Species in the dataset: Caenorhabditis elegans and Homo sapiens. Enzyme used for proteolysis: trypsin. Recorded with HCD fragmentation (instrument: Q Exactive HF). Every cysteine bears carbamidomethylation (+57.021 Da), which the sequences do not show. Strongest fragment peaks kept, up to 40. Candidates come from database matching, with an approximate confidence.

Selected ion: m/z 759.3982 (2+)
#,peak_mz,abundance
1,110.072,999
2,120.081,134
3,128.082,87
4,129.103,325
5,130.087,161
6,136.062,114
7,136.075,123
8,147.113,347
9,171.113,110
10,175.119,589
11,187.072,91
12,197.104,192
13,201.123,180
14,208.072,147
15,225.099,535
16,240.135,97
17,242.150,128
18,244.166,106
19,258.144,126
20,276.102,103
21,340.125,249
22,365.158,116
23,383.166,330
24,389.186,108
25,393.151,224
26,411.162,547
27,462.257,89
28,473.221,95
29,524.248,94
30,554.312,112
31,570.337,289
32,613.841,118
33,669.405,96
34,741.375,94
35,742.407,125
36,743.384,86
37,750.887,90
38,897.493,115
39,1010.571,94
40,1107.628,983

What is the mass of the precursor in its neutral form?
Using (m/z − 1.00728) × 2, the mass is 1516.782 Da.

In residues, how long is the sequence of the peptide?
15 residues long.

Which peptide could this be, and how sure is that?
DASHPLNNVPAGAVR
Confidence: confident, 99%

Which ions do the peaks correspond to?
110.072 [imm H], 171.113 [int. AV], 175.119 [y1], 187.072 [b2], 197.104 [int. SH-CO], 225.099 [int. SH], 383.166 [a4], 393.151 [b4-H2O], 411.162 [b4], 554.312 [y11++], 570.337 [y6], 669.405 [y7], 750.887 [precursor-NH3++], 897.493 [y9], 1010.571 [y10], 1107.628 [y11]

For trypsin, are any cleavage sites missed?
No, none.